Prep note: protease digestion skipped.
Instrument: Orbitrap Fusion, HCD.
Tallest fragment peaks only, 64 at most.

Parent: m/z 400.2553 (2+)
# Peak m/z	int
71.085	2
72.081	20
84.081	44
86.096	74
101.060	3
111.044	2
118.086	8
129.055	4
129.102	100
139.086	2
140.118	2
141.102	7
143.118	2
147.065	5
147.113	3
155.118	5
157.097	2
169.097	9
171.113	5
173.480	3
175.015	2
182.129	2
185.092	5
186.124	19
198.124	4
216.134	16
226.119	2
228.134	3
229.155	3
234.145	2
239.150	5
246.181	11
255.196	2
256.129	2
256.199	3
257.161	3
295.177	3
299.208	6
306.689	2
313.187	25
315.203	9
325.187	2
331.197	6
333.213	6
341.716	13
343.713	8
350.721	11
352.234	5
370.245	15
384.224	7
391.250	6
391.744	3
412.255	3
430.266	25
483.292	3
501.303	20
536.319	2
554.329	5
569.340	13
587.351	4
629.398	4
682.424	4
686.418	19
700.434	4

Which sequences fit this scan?
LGKAPSKV, probability 99%

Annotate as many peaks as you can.
y1 = 118.086, y2 = 246.181, y3 = 333.213, y4 = 430.266, y5 = 501.303, y6 = 629.398, y6^2+ = 315.203, y7 = 686.418, y7^2+ = 343.713, b2 = 171.113, b3 = 299.208, b4 = 370.245, b6 = 554.329, b7 = 682.424, b7^2+ = 341.716, y2-17 = 229.155, y4-18 = 412.255, y5-18 = 483.292, y6-17^2+ = 306.689, b4-18 = 352.234, b6-18 = 536.319, a2 = 143.118, parent-18^2+ = 391.250, parent-17^2+ = 391.744, internal-AP-28 = 141.102, internal-PS-28 = 157.097, internal-AP = 169.097, internal-PS = 185.092, internal-GK = 186.124, internal-SK-18 = 198.124, internal-SK = 216.134, internal-APS = 256.129, internal-GKA = 257.161, internal-PSK-18 = 295.177, internal-PSK = 313.187, internal-KAPS = 384.224, imm(V) = 72.081, imm(K-17) = 84.081, imm(L/I) = 86.096

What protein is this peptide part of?
Charged multivesicular body protein 3 (CHMP3, Q9Y3E7), residues 177 to 184.

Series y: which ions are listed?
y1, y2, y3, y4, y5, y6 and y7.

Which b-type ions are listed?
b2, b3, b4, b6 and b7.